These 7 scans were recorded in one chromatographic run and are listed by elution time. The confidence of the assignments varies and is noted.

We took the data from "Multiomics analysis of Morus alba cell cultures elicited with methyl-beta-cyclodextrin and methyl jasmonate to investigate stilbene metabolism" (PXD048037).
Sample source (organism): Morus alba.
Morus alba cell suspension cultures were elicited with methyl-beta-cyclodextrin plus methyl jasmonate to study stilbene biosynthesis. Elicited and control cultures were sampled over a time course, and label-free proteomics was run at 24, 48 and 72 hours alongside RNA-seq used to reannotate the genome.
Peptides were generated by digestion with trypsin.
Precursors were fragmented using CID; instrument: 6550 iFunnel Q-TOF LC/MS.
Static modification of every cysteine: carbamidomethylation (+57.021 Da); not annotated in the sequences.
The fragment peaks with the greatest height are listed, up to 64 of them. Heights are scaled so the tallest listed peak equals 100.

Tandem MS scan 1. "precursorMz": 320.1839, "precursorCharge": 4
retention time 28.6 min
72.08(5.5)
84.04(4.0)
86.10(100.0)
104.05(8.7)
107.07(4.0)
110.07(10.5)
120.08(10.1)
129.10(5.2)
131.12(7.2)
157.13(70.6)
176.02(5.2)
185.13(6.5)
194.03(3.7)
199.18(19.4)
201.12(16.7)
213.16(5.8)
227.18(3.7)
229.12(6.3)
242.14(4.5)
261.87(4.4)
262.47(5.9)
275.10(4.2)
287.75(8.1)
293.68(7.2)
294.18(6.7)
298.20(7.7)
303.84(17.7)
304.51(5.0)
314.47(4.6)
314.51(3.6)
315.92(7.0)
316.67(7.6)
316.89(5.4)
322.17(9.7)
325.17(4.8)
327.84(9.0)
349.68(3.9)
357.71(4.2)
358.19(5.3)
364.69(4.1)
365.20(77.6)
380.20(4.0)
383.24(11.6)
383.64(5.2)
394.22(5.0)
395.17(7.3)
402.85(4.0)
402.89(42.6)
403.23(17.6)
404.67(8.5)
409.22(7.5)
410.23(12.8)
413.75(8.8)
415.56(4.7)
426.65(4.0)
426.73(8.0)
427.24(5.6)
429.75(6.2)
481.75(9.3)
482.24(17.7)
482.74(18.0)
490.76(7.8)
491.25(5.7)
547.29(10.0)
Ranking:
* ALIQHEWRPK (confidence 95%)
Mods: none | Molecular formula: C59H92N18O14 | Intensity explained: 56% | Cleavages seen: 6 of 9
Peak annotations:
72.08(5.5) (unknown)
84.04(4.0) (unknown)
86.10(100.0) (imm. L/I)
104.05(8.7) (unknown)
107.07(4.0) (unknown)
110.07(10.5) (imm. H)
120.08(10.1) (unknown)
129.10(5.2) (unknown)
131.12(7.2) (unknown)
157.13(70.6) (a(2))
176.02(5.2) (unknown)
185.13(6.5) (b(2))
194.03(3.7) (unknown)
199.18(19.4) (unknown)
201.12(16.7) (unknown)
213.16(5.8) (unknown)
227.18(3.7) (unknown)
229.12(6.3) (unknown)
242.14(4.5) (unknown)
261.87(4.4) (unknown)
262.47(5.9) (unknown)
275.10(4.2) (unknown)
287.75(8.1) (unknown)
293.68(7.2) (y(4)²⁺)
294.18(6.7) (unknown)
298.20(7.7) (unknown)
303.84(17.7) (unknown)
304.51(5.0) (unknown)
314.47(4.6) (unknown)
314.51(3.6) (unknown)
315.92(7.0) (unknown)
316.67(7.6) (unknown)
316.89(5.4) (unknown)
322.17(9.7) (unknown)
325.17(4.8) (unknown)
327.84(9.0) (unknown)
349.68(3.9) (y(5)-NH3²⁺)
357.71(4.2) (unknown)
358.19(5.3) (y(5)²⁺)
364.69(4.1) (unknown)
365.20(77.6) (y(8)³⁺)
380.20(4.0) (unknown)
383.24(11.6) (y(3)-NH3)
383.64(5.2) (unknown)
394.22(5.0) (unknown)
395.17(7.3) (int QHE)
402.85(4.0) (unknown)
402.89(42.6) (y(9)³⁺)
403.23(17.6) (unknown)
404.67(8.5) (unknown)
409.22(7.5) (unknown)
410.23(12.8) (unknown)
413.75(8.8) (unknown)
415.56(4.7) (unknown)
426.65(4.0) (unknown)
426.73(8.0) (y(6)²⁺)
427.24(5.6) (unknown)
429.75(6.2) (unknown)
481.75(9.3) (y(7)-H2O²⁺)
482.24(17.7) (y(7)-NH3²⁺)
482.74(18.0) (y(7)-NH3²⁺+i)
490.76(7.8) (y(7)²⁺)
491.25(5.7) (unknown)
547.29(10.0) (y(8)²⁺)

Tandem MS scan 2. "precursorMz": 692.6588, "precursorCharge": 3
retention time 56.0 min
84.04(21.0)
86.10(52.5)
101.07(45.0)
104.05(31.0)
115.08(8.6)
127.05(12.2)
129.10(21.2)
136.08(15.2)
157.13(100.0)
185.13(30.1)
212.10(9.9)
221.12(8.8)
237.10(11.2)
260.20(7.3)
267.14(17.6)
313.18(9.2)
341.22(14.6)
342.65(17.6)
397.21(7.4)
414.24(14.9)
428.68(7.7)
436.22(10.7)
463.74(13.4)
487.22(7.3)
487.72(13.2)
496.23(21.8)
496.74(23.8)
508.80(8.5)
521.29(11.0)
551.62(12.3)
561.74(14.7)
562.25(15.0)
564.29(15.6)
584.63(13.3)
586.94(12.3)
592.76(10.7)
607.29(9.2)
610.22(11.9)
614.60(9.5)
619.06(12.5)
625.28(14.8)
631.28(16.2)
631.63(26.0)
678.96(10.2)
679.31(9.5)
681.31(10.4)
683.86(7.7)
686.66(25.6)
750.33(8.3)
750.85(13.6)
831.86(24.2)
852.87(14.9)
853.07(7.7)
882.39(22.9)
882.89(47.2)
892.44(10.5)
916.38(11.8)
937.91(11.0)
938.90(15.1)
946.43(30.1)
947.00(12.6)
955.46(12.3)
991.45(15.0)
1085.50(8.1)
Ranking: none found

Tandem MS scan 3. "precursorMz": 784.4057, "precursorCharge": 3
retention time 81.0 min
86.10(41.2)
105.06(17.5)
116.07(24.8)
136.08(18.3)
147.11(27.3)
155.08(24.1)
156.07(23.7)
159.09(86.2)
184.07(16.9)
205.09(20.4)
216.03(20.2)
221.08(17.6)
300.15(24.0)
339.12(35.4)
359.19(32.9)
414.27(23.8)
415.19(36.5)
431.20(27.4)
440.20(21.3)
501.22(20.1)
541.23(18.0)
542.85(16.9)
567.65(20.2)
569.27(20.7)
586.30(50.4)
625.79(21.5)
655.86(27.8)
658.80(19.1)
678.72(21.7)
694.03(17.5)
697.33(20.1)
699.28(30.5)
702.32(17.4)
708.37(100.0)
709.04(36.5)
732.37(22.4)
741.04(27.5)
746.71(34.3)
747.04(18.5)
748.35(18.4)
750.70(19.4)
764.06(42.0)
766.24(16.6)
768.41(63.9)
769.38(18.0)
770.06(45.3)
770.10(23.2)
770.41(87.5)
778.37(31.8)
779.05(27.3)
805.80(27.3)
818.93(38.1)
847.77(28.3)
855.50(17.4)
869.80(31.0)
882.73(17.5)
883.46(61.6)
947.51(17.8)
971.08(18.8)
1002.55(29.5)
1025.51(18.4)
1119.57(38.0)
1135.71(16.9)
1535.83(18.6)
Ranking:
* IDWK(carb)ETPEAHVFKADVPGLR (confidence 40%)
Peak annotations:
86.10(41.2) (imm. L/I)
105.06(17.5) (unknown)
116.07(24.8) (unknown)
136.08(18.3) (unknown)
147.11(27.3) (unknown)
155.08(24.1) (unknown)
156.07(23.7) (unknown)
159.09(86.2) (imm. W)
184.07(16.9) (unknown)
205.09(20.4) (unknown)
216.03(20.2) (unknown)
221.08(17.6) (unknown)
300.15(24.0) (unknown)
339.12(35.4) (unknown)
359.19(32.9) (unknown)
414.27(23.8) (unknown)
415.19(36.5) (b(3))
431.20(27.4) (unknown)
440.20(21.3) (unknown)
501.22(20.1) (unknown)
541.23(18.0) (unknown)
542.85(16.9) (unknown)
567.65(20.2) (unknown)
569.27(20.7) (b(4)-NH3)
586.30(50.4) (b(4))
625.79(21.5) (b(10)²⁺)
655.86(27.8) (unknown)
658.80(19.1) (unknown)
678.72(21.7) (unknown)
694.03(17.5) (unknown)
697.33(20.1) (b(5)-H2O)
699.28(30.5) (unknown)
702.32(17.4) (unknown)
708.37(100.0) (y(18)³⁺)
709.04(36.5) (unknown)
732.37(22.4) (unknown)
741.04(27.5) (unknown)
746.71(34.3) (y(19)³⁺)
747.04(18.5) (unknown)
748.35(18.4) (unknown)
750.70(19.4) (unknown)
764.06(42.0) (unknown)
766.24(16.6) (unknown)
768.41(63.9) (y(14)²⁺)
769.38(18.0) (unknown)
770.06(45.3) (unknown)
770.10(23.2) (unknown)
770.41(87.5) (unknown)
778.37(31.8) (unknown)
779.05(27.3) (unknown)
805.80(27.3) (unknown)
818.93(38.1) (y(15)²⁺)
847.77(28.3) (unknown)
855.50(17.4) (y(8))
869.80(31.0) (unknown)
882.73(17.5) (unknown)
883.46(61.6) (y(16)²⁺)
947.51(17.8) (unknown)
971.08(18.8) (unknown)
1002.55(29.5) (y(9))
1025.51(18.4) (unknown)
1119.57(38.0) (y(19)²⁺)
1135.71(16.9) (unknown)
1535.83(18.6) (y(14))

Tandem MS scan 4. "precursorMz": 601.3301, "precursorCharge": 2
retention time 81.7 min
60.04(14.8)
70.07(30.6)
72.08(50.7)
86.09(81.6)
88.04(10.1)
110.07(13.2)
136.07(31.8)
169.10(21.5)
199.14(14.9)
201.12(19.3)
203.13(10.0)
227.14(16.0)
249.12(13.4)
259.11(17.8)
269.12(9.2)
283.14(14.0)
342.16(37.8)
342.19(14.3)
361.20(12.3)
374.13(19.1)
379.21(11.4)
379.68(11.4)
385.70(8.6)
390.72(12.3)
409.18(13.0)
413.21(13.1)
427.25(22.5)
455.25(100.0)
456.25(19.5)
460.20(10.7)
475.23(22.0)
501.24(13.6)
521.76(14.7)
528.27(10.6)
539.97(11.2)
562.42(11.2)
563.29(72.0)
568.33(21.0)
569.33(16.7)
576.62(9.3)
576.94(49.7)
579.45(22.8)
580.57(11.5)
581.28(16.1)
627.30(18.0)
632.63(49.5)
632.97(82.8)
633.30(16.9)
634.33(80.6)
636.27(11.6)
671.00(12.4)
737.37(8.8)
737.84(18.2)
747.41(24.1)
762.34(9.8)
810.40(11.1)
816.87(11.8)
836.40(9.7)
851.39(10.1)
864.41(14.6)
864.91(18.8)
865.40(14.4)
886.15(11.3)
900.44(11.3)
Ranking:
* (fo)-VVDLLAPYQR (confidence 85%)
Mods: formylation on the N-terminus | Molecular formula: C55H88N14O16 | Intensity explained: 42% | Cleavages seen: 5 of 9 | Protein match: ATP synthase subunit beta (L484_025862, W9R2H6)
Peak annotations:
60.04(14.8) (unknown)
70.07(30.6) (imm. P)
72.08(50.7) (imm. V)
86.09(81.6) (imm. L/I)
88.04(10.1) (imm. D)
110.07(13.2) (unknown)
136.07(31.8) (imm. Y)
169.10(21.5) (unknown)
199.14(14.9) (a(2))
201.12(19.3) (unknown)
203.13(10.0) (unknown)
227.14(16.0) (b(2))
249.12(13.4) (unknown)
259.11(17.8) (unknown)
269.12(9.2) (unknown)
283.14(14.0) (unknown)
342.16(37.8) (b(3))
342.19(14.3) (unknown)
361.20(12.3) (unknown)
374.13(19.1) (unknown)
379.21(11.4) (unknown)
379.68(11.4) (unknown)
385.70(8.6) (unknown)
390.72(12.3) (unknown)
409.18(13.0) (unknown)
413.21(13.1) (unknown)
427.25(22.5) (a(4))
455.25(100.0) (b(4))
456.25(19.5) (unknown)
460.20(10.7) (unknown)
475.23(22.0) (unknown)
501.24(13.6) (unknown)
521.76(14.7) (unknown)
528.27(10.6) (unknown)
539.97(11.2) (unknown)
562.42(11.2) (unknown)
563.29(72.0) (y(4))
568.33(21.0) (b(5))
569.33(16.7) (unknown)
576.62(9.3) (unknown)
576.94(49.7) (unknown)
579.45(22.8) (unknown)
580.57(11.5) (unknown)
581.28(16.1) (unknown)
627.30(18.0) (unknown)
632.63(49.5) (unknown)
632.97(82.8) (unknown)
633.30(16.9) (unknown)
634.33(80.6) (y(5))
636.27(11.6) (unknown)
671.00(12.4) (unknown)
737.37(8.8) (unknown)
737.84(18.2) (unknown)
747.41(24.1) (y(6))
762.34(9.8) (unknown)
810.40(11.1) (unknown)
816.87(11.8) (unknown)
836.40(9.7) (unknown)
851.39(10.1) (unknown)
864.41(14.6) (unknown)
864.91(18.8) (unknown)
865.40(14.4) (unknown)
886.15(11.3) (unknown)
900.44(11.3) (unknown)

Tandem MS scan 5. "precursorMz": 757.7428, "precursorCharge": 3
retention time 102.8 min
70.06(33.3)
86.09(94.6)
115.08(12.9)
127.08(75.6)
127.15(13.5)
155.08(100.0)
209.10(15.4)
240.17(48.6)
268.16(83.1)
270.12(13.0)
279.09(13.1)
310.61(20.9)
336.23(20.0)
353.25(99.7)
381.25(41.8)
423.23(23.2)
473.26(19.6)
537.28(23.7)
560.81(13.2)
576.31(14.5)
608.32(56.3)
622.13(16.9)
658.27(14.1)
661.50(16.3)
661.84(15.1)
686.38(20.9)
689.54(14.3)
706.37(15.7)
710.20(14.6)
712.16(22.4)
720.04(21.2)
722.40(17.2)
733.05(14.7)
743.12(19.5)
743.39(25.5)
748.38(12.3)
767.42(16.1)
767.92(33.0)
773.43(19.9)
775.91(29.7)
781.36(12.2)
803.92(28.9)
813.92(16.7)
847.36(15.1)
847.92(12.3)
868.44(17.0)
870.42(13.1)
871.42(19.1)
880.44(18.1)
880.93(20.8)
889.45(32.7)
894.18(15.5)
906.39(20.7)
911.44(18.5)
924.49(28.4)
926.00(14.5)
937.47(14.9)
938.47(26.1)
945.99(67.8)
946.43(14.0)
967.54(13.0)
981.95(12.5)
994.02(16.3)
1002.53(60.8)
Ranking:
* GPILLEDYHLVEK(carb)IANFTR (confidence 55%)
Peak annotations:
70.06(33.3) (imm. P)
86.09(94.6) (imm. L/I)
115.08(12.9) (unknown)
127.08(75.6) (a(2))
127.15(13.5) (unknown)
155.08(100.0) (b(2))
209.10(15.4) (unknown)
240.17(48.6) (a(3))
268.16(83.1) (b(3))
270.12(13.0) (unknown)
279.09(13.1) (unknown)
310.61(20.9) (unknown)
336.23(20.0) (unknown)
353.25(99.7) (a(4))
381.25(41.8) (b(4))
423.23(23.2) (y(3))
473.26(19.6) (unknown)
537.28(23.7) (y(4))
560.81(13.2) (y(9)²⁺)
576.31(14.5) (b(10)²⁺)
608.32(56.3) (y(5))
622.13(16.9) (unknown)
658.27(14.1) (unknown)
661.50(16.3) (unknown)
661.84(15.1) (unknown)
686.38(20.9) (unknown)
689.54(14.3) (unknown)
706.37(15.7) (unknown)
710.20(14.6) (unknown)
712.16(22.4) (unknown)
720.04(21.2) (unknown)
722.40(17.2) (unknown)
733.05(14.7) (unknown)
743.12(19.5) (unknown)
743.39(25.5) (unknown)
748.38(12.3) (unknown)
767.42(16.1) (y(12)²⁺)
767.92(33.0) (unknown)
773.43(19.9) (unknown)
775.91(29.7) (b(13)²⁺)
781.36(12.2) (unknown)
803.92(28.9) (unknown)
813.92(16.7) (unknown)
847.36(15.1) (unknown)
847.92(12.3) (unknown)
868.44(17.0) (unknown)
870.42(13.1) (unknown)
871.42(19.1) (unknown)
880.44(18.1) (y(14)-H2O²⁺)
880.93(20.8) (y(14)-NH3²⁺)
889.45(32.7) (y(14)²⁺)
894.18(15.5) (unknown)
906.39(20.7) (unknown)
911.44(18.5) (unknown)
924.49(28.4) (unknown)
926.00(14.5) (unknown)
937.47(14.9) (y(15)-NH3²⁺)
938.47(26.1) (unknown)
945.99(67.8) (y(15)²⁺)
946.43(14.0) (unknown)
967.54(13.0) (unknown)
981.95(12.5) (unknown)
994.02(16.3) (y(16)-NH3²⁺)
1002.53(60.8) (y(16)²⁺)

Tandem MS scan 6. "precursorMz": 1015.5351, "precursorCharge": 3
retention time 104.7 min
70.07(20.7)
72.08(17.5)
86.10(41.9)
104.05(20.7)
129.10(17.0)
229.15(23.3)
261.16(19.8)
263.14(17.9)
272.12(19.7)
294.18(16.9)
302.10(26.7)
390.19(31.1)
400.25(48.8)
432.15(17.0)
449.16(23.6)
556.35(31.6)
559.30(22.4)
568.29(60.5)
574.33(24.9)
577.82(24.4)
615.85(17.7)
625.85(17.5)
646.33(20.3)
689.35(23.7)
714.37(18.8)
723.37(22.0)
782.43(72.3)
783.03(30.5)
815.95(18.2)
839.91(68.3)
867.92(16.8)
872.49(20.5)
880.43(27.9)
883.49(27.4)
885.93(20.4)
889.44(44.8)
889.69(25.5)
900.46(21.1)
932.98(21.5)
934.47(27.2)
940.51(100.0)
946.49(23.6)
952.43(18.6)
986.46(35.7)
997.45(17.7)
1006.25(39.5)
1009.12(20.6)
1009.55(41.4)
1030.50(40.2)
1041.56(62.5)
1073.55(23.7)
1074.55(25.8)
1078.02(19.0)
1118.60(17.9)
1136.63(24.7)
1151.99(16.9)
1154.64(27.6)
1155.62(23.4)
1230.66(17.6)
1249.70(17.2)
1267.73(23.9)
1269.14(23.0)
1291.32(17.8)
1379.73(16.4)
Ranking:
* LISHISSFMTLFEGDVILTGTPEGVGPVK (confidence 90%)
Mods: none | Molecular formula: C139H222N32O42S | Intensity explained: 50% | Cleavages seen: 12 of 28 | Protein match: Acylpyruvase FAHD1 (L484_007204, W9SF71)
Peak annotations:
70.07(20.7) (imm. P)
72.08(17.5) (imm. V)
86.10(41.9) (imm. L/I)
104.05(20.7) (imm. M)
129.10(17.0) (unknown)
229.15(23.3) (y(2)-NH3)
261.16(19.8) (int LF)
263.14(17.9) (unknown)
272.12(19.7) (unknown)
294.18(16.9) (unknown)
302.10(26.7) (int EGD)
390.19(31.1) (unknown)
400.25(48.8) (y(4))
432.15(17.0) (unknown)
449.16(23.6) (unknown)
556.35(31.6) (y(6))
559.30(22.4) (b(10)²⁺)
568.29(60.5) (unknown)
574.33(24.9) (unknown)
577.82(24.4) (y(12)²⁺)
615.85(17.7) (unknown)
625.85(17.5) (y(13)-NH3²⁺)
646.33(20.3) (unknown)
689.35(23.7) (b(12)²⁺)
714.37(18.8) (unknown)
723.37(22.0) (unknown)
782.43(72.3) (y(8))
783.03(30.5) (unknown)
815.95(18.2) (unknown)
839.91(68.3) (b(15)²⁺)
867.92(16.8) (unknown)
872.49(20.5) (unknown)
880.43(27.9) (b(16)-H2O²⁺)
883.49(27.4) (y(9))
885.93(20.4) (unknown)
889.44(44.8) (b(16)²⁺)
889.69(25.5) (unknown)
900.46(21.1) (unknown)
932.98(21.5) (unknown)
934.47(27.2) (unknown)
940.51(100.0) (y(10))
946.49(23.6) (unknown)
952.43(18.6) (unknown)
986.46(35.7) (unknown)
997.45(17.7) (unknown)
1006.25(39.5) (unknown)
1009.12(20.6) (unknown)
1009.55(41.4) (prec-H2O³⁺)
1030.50(40.2) (unknown)
1041.56(62.5) (y(11))
1073.55(23.7) (unknown)
1074.55(25.8) (unknown)
1078.02(19.0) (unknown)
1118.60(17.9) (unknown)
1136.63(24.7) (y(12)-H2O)
1151.99(16.9) (unknown)
1154.64(27.6) (y(12))
1155.62(23.4) (unknown)
1230.66(17.6) (b(11))
1249.70(17.2) (y(13)-H2O)
1267.73(23.9) (y(13))
1269.14(23.0) (unknown)
1291.32(17.8) (unknown)
1379.73(16.4) (unknown)

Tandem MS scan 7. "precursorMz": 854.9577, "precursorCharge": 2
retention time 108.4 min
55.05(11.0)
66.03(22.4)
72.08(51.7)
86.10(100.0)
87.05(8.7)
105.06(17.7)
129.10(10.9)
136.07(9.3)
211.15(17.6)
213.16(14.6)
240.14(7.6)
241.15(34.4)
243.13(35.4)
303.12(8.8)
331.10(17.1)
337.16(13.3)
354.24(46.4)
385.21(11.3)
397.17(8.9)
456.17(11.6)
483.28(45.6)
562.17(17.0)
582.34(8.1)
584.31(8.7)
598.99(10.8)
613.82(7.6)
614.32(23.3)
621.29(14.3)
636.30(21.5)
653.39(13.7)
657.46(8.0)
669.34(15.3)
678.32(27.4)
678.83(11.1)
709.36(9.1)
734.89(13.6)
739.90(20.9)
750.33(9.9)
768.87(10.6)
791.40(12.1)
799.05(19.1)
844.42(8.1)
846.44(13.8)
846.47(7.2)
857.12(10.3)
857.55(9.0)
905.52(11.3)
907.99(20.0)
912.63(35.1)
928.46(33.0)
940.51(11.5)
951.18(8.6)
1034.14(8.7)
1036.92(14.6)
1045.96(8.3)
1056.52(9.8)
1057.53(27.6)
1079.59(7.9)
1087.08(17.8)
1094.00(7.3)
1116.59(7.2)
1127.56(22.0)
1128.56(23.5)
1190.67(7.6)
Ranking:
* (fo)-LVLEVAQHLGESMVR (confidence 90%)
Mods: formylation on the N-terminus | Molecular formula: C74H125N21O23S | Intensity explained: 51% | Cleavages seen: 9 of 14 | Protein match: ATP synthase subunit beta (L484_025862, W9R2H6)
Peak annotations:
55.05(11.0) (unknown)
66.03(22.4) (unknown)
72.08(51.7) (imm. V)
86.10(100.0) (imm. L/I)
87.05(8.7) (unknown)
105.06(17.7) (unknown)
129.10(10.9) (unknown)
136.07(9.3) (unknown)
211.15(17.6) (unknown)
213.16(14.6) (a(2))
240.14(7.6) (unknown)
241.15(34.4) (b(2))
243.13(35.4) (int LE)
303.12(8.8) (unknown)
331.10(17.1) (unknown)
337.16(13.3) (int AQH)
354.24(46.4) (b(3))
385.21(11.3) (unknown)
397.17(8.9) (unknown)
456.17(11.6) (unknown)
483.28(45.6) (b(4))
562.17(17.0) (unknown)
582.34(8.1) (b(5))
584.31(8.7) (unknown)
598.99(10.8) (unknown)
613.82(7.6) (y(11)²⁺)
614.32(23.3) (unknown)
621.29(14.3) (y(5))
636.30(21.5) (unknown)
653.39(13.7) (b(6))
657.46(8.0) (unknown)
669.34(15.3) (y(12)-H2O²⁺)
678.32(27.4) (y(6))
678.83(11.1) (unknown)
709.36(9.1) (b(13)-H2O²⁺)
734.89(13.6) (y(13)²⁺)
739.90(20.9) (unknown)
750.33(9.9) (unknown)
768.87(10.6) (unknown)
791.40(12.1) (y(7))
799.05(19.1) (unknown)
844.42(8.1) (unknown)
846.44(13.8) (prec-NH3²⁺)
846.47(7.2) (unknown)
857.12(10.3) (unknown)
857.55(9.0) (unknown)
905.52(11.3) (unknown)
907.99(20.0) (unknown)
912.63(35.1) (unknown)
928.46(33.0) (y(8))
940.51(11.5) (unknown)
951.18(8.6) (unknown)
1034.14(8.7) (unknown)
1036.92(14.6) (unknown)
1045.96(8.3) (unknown)
1056.52(9.8) (y(9))
1057.53(27.6) (unknown)
1079.59(7.9) (unknown)
1087.08(17.8) (unknown)
1094.00(7.3) (unknown)
1116.59(7.2) (unknown)
1127.56(22.0) (y(10))
1128.56(23.5) (y(10)+i)
1190.67(7.6) (unknown)